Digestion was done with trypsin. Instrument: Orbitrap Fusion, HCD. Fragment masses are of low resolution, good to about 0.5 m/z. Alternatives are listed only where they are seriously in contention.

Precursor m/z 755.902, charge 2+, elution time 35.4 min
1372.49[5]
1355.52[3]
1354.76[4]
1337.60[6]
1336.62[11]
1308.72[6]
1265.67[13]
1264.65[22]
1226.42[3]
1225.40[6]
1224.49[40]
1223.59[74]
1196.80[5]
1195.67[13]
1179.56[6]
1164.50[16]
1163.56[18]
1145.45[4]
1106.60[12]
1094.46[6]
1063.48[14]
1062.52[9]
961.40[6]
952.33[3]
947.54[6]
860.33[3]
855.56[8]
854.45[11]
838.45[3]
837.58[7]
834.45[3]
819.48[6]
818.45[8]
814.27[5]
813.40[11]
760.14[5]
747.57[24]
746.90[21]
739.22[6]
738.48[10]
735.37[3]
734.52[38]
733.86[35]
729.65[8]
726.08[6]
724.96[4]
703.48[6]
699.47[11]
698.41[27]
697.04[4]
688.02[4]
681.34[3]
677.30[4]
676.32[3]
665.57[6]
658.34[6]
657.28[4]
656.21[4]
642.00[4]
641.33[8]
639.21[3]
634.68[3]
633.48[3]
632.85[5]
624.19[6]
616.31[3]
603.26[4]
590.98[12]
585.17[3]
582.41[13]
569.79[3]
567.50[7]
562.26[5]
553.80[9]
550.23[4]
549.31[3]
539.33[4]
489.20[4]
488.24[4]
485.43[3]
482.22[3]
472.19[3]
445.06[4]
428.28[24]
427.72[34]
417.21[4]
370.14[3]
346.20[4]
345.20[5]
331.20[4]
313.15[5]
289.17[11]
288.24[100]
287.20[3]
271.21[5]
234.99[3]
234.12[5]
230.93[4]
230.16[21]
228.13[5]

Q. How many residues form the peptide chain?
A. The peptide is 14 residues long.

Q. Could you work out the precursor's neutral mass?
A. 1509.789 Da, the result of (m/z minus 1.00728) times 2.

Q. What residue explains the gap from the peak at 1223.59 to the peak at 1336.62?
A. The spacing comes out at 113.03. That corresponds to leucine or isoleucine (L/I), residue mass 113.08.

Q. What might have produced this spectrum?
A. TQTGPGDRPLAEIR
P(correct): 99%

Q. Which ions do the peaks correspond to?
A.
230.16: b2+
271.21: y2-NH3+
288.24: y2+
313.15: b3-H2O+
331.20: b3+
370.14: b4-H2O+
417.21: y3+
427.72: y7++
488.24: y4+
590.98: y11++
639.21: b7-H2O+
641.33: y12++
681.34: y6-NH3+
698.41: y6+
699.47: y6+ isotope
746.90: parent-H2O++
813.40: b8+
814.27: b8+ isotope
837.58: y7-NH3+
838.45: y7-NH3+ isotope
854.45: y7+
1094.46: b11+
1106.60: y10-NH3+
1163.56: y11-NH3+
1164.50: y11-NH3+ isotope
1223.59: b12+
1224.49: b12+ isotope
1264.65: y12-NH3+
1265.67: y12-NH3+ isotope
1308.72: a13+
1336.62: b13+
1337.60: b13+ isotope

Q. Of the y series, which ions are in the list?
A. y2, y3, y4, y6, y7, y11 and y12.

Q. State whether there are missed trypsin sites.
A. It has none.

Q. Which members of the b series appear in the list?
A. b2, b3, b8, b11, b12 and b13.

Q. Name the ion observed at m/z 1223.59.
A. m/z 1223.59 corresponds to b12+, i.e. the first 12 residues (TQTGPGDRPLAE), charge 1+.